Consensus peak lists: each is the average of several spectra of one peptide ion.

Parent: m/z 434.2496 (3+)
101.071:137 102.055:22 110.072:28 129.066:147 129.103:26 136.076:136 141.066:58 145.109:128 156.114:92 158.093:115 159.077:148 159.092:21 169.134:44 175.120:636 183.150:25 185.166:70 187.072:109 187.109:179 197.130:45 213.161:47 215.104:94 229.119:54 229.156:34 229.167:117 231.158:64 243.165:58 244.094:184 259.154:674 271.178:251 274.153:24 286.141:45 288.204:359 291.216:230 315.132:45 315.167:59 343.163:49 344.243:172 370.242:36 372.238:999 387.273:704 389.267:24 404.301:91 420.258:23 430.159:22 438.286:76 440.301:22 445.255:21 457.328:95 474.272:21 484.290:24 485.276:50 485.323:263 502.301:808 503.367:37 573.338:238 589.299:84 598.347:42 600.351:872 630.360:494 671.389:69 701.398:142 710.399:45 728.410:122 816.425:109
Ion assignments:
mz,ion
372.238,b2
600.351,b4
502.301,y4
387.273,y3
259.154,b1
175.120,y1
630.360,y6
288.204,y2
485.323,b3
271.178,y2-NH3
573.338,y5
244.094,int DAG
187.109,int DV-CO
344.243,a2
159.077,int DA-CO
129.066,int AG
701.398,y7
101.071,int AG-CO
145.109,intact tag
728.410,b6
158.093,y1-NH3
187.072,int DA
816.425,y8
457.328,a3
215.104,int DV
185.166,int VL-CO
671.389,b5
231.158,a1
229.119,int ID
485.276,y4-NH3
343.163,int GADV
213.161,int VL
710.399,b6-H2O
286.141,int ADV
315.132,int DAGA
484.290,y4-H2O
Interpretation: [iTRAQ4plex]-NLIDAGADVLR (confident, 99%)
Modified residues: an iTRAQ 4-plex tag on the N-terminus | Formula: C53[13C]3H97N16[15N]O18 | Monoisotopic mass: 1299.7268 Da | Intensity explained: 85% | Bond coverage: 10 of 10 | Stretches of unproven order: none

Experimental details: Source organism: Plasmodium falciparum. Precursor fragmentation: HCD.